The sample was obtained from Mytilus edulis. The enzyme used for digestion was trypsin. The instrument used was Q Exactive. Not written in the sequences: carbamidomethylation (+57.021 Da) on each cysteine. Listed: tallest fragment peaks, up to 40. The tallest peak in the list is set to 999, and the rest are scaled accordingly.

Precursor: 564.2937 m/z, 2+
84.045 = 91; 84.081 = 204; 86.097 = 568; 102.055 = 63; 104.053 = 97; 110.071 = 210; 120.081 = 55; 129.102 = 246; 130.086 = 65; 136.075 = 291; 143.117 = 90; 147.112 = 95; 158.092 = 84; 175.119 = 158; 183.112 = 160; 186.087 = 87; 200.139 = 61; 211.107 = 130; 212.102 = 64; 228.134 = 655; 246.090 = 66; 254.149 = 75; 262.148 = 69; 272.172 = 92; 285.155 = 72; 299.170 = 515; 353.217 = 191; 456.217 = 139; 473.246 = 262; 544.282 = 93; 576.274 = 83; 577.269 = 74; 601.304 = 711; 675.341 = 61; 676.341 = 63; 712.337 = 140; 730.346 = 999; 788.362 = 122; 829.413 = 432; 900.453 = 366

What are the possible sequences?
LNAVEGAPNSR
Probability: 0.99
Next best: none

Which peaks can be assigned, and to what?
84.045 -> Imm-E-H2O, 86.097 -> Imm-L/I, 102.055 -> Imm-E, 158.092 -> y1-NH3, 175.119 -> y1, 186.087 -> internal NA, 200.139 -> a2, 211.107 -> b2-NH3, 212.102 -> internal PN, 228.134 -> b2, 262.148 -> y2, 285.155 -> internal NAV, 299.170 -> b3, 456.217 -> y4-NH3, 473.246 -> y4, 544.282 -> y5, 601.304 -> y6, 712.337 -> y7-H2O, 730.346 -> y7, 829.413 -> y8, 900.453 -> y9